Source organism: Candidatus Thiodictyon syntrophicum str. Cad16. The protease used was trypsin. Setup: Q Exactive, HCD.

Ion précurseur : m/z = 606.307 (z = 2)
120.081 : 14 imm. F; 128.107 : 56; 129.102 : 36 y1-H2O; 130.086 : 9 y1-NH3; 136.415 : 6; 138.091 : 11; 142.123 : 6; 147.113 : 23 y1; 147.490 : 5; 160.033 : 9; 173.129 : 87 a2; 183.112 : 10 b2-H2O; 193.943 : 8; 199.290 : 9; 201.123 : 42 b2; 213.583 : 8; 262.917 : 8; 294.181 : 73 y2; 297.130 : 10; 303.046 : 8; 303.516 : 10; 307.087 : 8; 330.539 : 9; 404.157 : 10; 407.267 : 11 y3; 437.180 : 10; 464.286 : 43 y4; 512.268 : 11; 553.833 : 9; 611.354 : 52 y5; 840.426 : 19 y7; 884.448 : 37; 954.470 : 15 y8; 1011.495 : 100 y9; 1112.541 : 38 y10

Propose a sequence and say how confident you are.
VTGNNDFGLFK
Probability: 99%
Could also be: nothing close